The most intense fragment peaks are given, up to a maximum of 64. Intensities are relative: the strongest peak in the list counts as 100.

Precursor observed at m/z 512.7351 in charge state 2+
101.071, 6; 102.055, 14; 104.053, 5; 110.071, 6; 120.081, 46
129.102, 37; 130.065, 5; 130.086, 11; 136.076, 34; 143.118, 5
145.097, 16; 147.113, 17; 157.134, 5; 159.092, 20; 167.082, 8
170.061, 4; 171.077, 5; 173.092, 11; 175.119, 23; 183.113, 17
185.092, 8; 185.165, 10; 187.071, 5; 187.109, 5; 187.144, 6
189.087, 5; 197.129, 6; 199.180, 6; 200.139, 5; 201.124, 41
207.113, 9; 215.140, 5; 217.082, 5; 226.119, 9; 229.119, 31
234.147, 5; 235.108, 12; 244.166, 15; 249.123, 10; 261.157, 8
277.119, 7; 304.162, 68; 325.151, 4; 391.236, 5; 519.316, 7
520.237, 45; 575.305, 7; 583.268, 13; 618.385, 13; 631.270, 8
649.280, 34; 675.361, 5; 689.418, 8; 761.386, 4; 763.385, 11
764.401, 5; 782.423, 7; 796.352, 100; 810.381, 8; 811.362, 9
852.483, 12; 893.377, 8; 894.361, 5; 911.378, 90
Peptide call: IDFETDER [99%]
PTMs: none
Calculated mass: 1023.4509 Da
Precursor neutral mass: 1023.456 Da
Identified fragments:
y1	175.119
y2	304.162
y4	520.237
y5	649.280
y6	796.352
y7	911.378
b2	229.119
y5-H2O	631.270
a2	201.124
int(TD-CO)	189.087
int(TD)	217.082
int(FE-CO)	249.123
int(FE)	277.119
immonium E	102.055
immonium F	120.081

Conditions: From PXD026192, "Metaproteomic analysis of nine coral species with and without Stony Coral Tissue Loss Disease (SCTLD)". Sample details: organism: Colpophyllia natans; material: coral nubbin (tissue with skeleton). The peptides result from digestion with trypsin. Instrument = Orbitrap Fusion Lumos.